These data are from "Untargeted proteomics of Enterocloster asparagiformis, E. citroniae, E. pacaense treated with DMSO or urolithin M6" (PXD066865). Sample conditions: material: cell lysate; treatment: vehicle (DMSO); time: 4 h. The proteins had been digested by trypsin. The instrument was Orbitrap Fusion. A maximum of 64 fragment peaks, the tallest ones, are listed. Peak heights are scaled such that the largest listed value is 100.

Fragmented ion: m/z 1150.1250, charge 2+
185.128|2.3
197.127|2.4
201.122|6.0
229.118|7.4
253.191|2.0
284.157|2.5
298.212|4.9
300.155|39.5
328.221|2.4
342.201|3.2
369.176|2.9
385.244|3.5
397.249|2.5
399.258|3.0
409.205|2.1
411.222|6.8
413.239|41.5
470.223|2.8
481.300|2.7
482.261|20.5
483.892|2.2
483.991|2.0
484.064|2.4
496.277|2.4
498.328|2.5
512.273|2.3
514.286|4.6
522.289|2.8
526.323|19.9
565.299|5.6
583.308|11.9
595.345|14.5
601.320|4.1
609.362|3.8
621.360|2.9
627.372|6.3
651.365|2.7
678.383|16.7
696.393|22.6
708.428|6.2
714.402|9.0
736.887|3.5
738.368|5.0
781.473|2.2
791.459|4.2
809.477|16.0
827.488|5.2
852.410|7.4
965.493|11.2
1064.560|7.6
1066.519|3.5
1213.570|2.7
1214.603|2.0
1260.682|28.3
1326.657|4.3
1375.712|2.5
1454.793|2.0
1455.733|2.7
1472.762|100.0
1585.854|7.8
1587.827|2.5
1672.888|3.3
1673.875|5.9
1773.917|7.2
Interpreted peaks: [(1472.762, "y13"), (413.239, "b4"), (300.155, "b3"), (1260.682, "y11"), (696.393, "b7-H2O"), (526.323, "b5"), (809.477, "b8-H2O"), (965.493, "y8"), (714.402, "b7"), (1585.854, "y14"), (1064.560, "y9"), (852.410, "y7"), (229.118, "b2"), (1773.917, "y16"), (411.222, "DPVV internal"), (627.372, "b6"), (201.122, "a2"), (827.488, "b8"), (738.368, "y6"), (298.212, "LAL internal"), (609.362, "b6-H2O"), (736.887, "y13^2"), (385.244, "a4"), (1672.888, "y15"), (399.258, "ALIT internal"), (621.360, "PDPVVL internal"), (522.289, "y4"), (1455.733, "y13-NH3"), (1375.712, "y12"), (498.328, "a5"), (197.127, "PV internal"), (328.221, "LIT internal"), (185.128, "LA internal"), (409.205, "PDPV internal")]
Possible peptides:
- DLALITSLPDPVVLNSEDFIK (prob. 99%)
Mods: none | Precursor error: -0.2 ppm | Bonds covered: 14 of 20 | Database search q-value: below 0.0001 | Observed mass: 2298.235 Da | Residues the ladder does not order: D1-L2, P11-V12, S16-E17, D18-K21